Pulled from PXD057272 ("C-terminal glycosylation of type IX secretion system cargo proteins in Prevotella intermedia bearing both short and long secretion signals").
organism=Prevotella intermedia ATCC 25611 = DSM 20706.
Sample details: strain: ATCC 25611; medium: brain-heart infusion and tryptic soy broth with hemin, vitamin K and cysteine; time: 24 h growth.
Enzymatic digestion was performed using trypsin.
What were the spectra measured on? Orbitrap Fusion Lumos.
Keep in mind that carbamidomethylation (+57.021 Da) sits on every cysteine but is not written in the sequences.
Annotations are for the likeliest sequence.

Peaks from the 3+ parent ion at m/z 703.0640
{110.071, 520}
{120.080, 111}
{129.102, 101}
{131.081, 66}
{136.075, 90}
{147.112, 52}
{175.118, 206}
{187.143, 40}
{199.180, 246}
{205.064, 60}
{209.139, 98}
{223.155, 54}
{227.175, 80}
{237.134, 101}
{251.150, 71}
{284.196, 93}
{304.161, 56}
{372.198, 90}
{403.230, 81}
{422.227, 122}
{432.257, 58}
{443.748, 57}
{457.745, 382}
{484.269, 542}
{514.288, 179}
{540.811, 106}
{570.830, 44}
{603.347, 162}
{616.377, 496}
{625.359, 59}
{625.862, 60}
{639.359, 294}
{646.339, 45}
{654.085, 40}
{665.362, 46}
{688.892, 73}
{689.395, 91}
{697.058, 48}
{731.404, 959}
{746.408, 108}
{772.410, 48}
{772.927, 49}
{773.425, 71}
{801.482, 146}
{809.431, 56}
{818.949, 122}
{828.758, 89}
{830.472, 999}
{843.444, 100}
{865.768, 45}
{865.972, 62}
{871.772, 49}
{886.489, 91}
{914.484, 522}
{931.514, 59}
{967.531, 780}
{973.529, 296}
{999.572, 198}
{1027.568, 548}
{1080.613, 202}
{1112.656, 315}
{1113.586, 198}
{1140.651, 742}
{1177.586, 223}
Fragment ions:
175.118 y1 +R
616.377 y6
731.404 y7 +D
830.472 y8 +V
967.531 y9 +H
484.269 y9++
1080.613 y10 +L
540.811 y10++
372.198 b3 +TNR
772.410 b7
843.444 b8 +A
422.227 b8++
914.484 b9 +A
457.745 b9++
1027.568 b10 +L
514.288 b10++
1140.651 b11 +L
570.830 b11++
639.359 b12++ +H
688.892 b13++ +V
746.408 b14++ +D
931.514 b18++
809.431 b16-H2O++
865.972 b17-H2O++
886.489 a9
999.572 a10
1112.656 a11
697.058 prec-H2O+++
209.139 internal HV-CO
223.155 internal LH-CO
237.134 internal HV
251.150 internal LH
110.071 imm. H
120.080 imm. F
689.395 b13++ M+1
What it could be:
#1 TNRVPFGAALLHVDGSLLAR (high, 99%)
Chemical formula: C94H155N29O26; Precursor error: +0.2 ppm; Share of listed intensity explained: 77%; Backbone bonds with an ion: 11 of 19; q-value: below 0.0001; Order not shown by the fragments: T1-R3, V4-G7, G15-L18
Likely also present: ILGM(ox)GDVVSLVER, charge 2, m/z 702.38; its peaks: b2 227.175, b3 284.196, y2 304.161, y3 403.230, y5 603.347, y7 801.482, y9 973.529, y11 1177.586